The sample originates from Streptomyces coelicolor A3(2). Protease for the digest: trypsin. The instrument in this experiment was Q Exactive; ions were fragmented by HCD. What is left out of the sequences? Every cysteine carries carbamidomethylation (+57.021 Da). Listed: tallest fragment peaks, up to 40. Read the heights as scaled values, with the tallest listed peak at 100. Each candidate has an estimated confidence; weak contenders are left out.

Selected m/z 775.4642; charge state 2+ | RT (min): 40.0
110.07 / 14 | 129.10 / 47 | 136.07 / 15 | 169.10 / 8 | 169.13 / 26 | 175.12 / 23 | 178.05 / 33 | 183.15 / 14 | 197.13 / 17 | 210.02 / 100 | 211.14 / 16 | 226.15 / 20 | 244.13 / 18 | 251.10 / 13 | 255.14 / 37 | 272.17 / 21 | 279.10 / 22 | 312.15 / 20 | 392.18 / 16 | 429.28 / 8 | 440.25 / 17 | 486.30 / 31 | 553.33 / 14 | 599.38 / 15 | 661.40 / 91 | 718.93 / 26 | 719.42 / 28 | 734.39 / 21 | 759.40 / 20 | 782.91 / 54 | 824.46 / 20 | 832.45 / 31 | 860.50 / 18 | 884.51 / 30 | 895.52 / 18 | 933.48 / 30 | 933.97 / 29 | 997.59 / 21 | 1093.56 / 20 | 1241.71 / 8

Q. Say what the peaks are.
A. 429.28: y4 | 486.30: y5 +G | 599.38: y6 +I | 884.51: y9 +GEV | 997.59: y10 +I | 718.93: y14++ | 211.14: b2 +IP | 553.33: b5 +VDK | 129.10: y1-H2O | 661.40: y13-H2O++ | 183.15: a2 | 312.15: int. PVD | 440.25: int. PVDK | 719.42: y14++ isotope

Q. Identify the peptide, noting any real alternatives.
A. IPVDKIGEVIGPKGK - 0.99

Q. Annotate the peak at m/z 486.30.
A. Identity of m/z 486.30: y5 - the last 5 residues (GPKGK), charge 1+.

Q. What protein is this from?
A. Polyribonucleotide nucleotidyltransferase (pnp, Q8CJQ6), residues 587 to 601.

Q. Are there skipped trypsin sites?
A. The count is 2, after K5 and K13.

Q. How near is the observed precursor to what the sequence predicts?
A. The calculated value is m/z 775.4692, and the resulting error is -6.5 ppm.